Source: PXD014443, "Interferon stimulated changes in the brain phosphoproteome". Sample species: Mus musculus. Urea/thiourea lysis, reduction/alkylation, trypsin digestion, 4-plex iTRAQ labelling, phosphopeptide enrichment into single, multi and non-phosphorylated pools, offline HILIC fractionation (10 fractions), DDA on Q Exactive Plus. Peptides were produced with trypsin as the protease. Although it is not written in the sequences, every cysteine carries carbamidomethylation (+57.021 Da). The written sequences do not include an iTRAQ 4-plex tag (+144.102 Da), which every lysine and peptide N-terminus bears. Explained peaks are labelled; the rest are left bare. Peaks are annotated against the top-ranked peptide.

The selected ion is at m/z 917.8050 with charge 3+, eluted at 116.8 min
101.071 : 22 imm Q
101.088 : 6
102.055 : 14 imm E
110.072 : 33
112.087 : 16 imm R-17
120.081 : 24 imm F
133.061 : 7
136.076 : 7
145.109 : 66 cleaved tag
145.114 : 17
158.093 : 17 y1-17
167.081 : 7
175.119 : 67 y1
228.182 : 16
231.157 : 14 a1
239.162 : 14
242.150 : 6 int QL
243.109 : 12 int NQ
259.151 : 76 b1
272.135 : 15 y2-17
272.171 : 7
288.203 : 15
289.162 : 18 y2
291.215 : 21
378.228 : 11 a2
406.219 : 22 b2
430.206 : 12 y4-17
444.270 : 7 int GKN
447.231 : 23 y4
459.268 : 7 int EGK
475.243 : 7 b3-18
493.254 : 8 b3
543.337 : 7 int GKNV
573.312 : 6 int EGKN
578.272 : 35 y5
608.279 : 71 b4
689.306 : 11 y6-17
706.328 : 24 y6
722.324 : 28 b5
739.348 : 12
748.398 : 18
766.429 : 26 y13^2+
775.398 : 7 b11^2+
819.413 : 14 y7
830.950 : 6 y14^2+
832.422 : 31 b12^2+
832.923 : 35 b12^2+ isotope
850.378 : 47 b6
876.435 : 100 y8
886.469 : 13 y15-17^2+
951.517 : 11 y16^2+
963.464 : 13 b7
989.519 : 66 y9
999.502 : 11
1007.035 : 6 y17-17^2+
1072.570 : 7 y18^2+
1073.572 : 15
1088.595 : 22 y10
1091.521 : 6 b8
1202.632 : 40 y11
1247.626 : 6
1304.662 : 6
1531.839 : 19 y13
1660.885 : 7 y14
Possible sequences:
1) NFSDNQLQEGKNVIGLQMGTNR | 0.99
Modifications: only the fixed ones | Molecular formula: C110[13C]6H191N35[15N]2O38S | Calculated mass: 2750.4013 Da | Mass error: -3.0 ppm | Intensity explained: 84% | Organism: Mus musculus | Observed mass: 2750.393 Da | Residues whose order the peaks leave open: G10-K11, G19-T20